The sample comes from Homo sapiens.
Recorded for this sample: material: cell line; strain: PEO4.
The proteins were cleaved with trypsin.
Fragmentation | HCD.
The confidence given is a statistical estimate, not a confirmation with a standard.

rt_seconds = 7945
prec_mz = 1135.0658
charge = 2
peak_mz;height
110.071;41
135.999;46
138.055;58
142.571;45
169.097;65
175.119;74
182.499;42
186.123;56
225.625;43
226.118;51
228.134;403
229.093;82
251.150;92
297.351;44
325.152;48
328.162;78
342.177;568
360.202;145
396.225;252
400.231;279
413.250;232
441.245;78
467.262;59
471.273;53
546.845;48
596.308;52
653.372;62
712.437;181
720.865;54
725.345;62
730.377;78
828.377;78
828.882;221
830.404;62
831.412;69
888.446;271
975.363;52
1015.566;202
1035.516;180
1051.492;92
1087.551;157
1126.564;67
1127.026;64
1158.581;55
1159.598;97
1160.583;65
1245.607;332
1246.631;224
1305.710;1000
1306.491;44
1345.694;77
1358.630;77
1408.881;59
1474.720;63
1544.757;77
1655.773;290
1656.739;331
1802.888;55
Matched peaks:
  1245.607 y14
  1655.773 y18-H2O
  400.231 y4
  888.446 y10
  828.882 y18-NH3(2+)
  1035.516 y22(2+)
  1087.551 y12
  328.162 internal-AAQG
  730.377 y8
  1544.757 y17
  175.119 y1
  1126.564 p-NH3(2+)
  725.345 b8
  467.262 b6
  1158.581 y13
  471.273 y5
  596.308 b7
  226.118 internal-GAP
Putative peptide: AGAPGIQ(+0.98)EAEVSAAQGTTGTAPGAR (about even); AGAPGIQEAEVSAAQGTTGTAPGAR with an M+1 precursor (about even)
A deamidated peptide is hard to tell from a heavier isotope of the unmodified one.
Observed mass: 2268.117 Da